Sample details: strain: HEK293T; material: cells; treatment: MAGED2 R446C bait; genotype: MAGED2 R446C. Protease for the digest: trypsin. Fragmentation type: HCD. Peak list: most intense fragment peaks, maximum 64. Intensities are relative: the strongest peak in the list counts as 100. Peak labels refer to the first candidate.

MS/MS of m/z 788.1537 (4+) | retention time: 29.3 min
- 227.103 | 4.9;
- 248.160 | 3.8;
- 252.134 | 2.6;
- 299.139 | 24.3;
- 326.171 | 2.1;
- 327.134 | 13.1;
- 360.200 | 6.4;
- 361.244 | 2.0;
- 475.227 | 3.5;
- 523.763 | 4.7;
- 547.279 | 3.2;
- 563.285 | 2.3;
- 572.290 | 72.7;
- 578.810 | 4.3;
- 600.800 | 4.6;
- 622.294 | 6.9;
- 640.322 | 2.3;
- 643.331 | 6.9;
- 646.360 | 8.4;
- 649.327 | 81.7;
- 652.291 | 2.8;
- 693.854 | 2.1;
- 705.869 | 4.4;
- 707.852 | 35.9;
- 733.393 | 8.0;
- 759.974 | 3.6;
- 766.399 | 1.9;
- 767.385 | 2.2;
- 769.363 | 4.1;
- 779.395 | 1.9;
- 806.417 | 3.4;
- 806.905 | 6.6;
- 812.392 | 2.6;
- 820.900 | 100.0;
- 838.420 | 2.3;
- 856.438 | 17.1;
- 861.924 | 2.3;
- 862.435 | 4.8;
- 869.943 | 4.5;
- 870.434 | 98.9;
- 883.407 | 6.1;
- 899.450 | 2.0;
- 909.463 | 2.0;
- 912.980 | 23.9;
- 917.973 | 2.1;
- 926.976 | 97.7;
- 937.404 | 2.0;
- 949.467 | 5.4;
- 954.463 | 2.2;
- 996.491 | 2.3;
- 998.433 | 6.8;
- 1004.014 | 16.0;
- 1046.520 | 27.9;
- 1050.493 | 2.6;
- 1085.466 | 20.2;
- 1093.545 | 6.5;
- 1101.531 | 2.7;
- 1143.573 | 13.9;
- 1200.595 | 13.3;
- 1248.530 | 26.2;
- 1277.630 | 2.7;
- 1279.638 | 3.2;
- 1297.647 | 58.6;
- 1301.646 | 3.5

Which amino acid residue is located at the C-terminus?
K (lysine).

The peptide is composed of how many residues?
Length: 28 residues.

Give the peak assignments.
* 248.160 = y2+
* 361.244 = y3+
* 646.360 = y6+
* 733.393 = y7+
* 862.435 = y8+
* 949.467 = y9+
* 1046.520 = y10+
* 523.763 = y10++
* 1143.573 = y11+
* 572.290 = y11++
* 1200.595 = y12+
* 600.800 = y12++
* 1297.647 = y13+
* 649.327 = y13++
* 705.869 = y14++
* 578.810 = b9++
* 643.331 = b10++
* 707.852 = b11++
* 820.900 = b13++
* 870.434 = b14++
* 926.976 = b15++
* 1004.014 = b17++
* 563.285 = y11-H2O++
* 1279.638 = y13-H2O+
* 640.322 = y13-H2O++
* 812.392 = b13-NH3++
* 861.924 = b14-NH3++
* 917.973 = b15-H2O++
* 227.103 = int(EP)
* 252.134 = int(PGP)
* 326.171 = int(PEV)

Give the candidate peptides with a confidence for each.
RIPRFEEVEEEPEVIPGPPSESPGMLTK
Conf.: 0.99

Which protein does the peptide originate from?
U4/U6 small nuclear ribonucleoprotein Prp3 (PRPF3, O43395), residues 112 to 139.

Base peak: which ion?
The annotation at m/z 820.900 is b13++, which stands for the first 13 residues (RIPRFEEVEEEPE), charge 2+.

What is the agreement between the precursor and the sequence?
Error in ppm: +3.4 (calculated m/z 788.1510).

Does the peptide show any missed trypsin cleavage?
Total missed: 2 (after R1 and R4).